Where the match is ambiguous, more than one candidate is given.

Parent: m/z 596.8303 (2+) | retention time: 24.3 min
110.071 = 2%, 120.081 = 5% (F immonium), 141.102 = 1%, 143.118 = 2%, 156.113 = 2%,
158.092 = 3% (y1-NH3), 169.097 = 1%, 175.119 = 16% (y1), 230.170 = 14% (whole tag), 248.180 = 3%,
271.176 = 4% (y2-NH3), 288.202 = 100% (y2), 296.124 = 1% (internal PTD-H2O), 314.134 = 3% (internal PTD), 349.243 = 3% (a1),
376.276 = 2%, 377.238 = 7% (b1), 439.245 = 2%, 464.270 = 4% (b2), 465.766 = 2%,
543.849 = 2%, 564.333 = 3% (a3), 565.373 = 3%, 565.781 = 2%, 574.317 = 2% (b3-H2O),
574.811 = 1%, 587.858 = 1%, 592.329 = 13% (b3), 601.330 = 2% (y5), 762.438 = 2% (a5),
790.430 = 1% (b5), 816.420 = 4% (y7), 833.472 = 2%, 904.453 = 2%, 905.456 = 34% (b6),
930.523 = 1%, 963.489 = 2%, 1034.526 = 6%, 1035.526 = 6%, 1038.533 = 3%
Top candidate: [TMT6plex]-FSQPTDLR
How sure: 0.99
Lower-ranked matches: none found
Modifications: a TMT 6/10/11-plex tag on the N-terminus; Molecular formula: C50[13C]4H86N13[15N]O16; Bond coverage: 6 of 7; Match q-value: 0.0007; From protein: Hydrogenase iron-sulfur subunit (DQK91_21725, A0A6P1ZBX7); Location: 32-39; Precursor neutral mass: 1191.646 Da

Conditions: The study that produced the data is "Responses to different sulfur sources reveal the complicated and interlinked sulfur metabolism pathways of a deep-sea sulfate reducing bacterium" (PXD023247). Material from Oceanidesulfovibrio marinus was analysed. Sample conditions: run type: fraction series; strain: CS1; material: cells. Proteolysis: trypsin. Measured on Q Exactive Plus (HCD).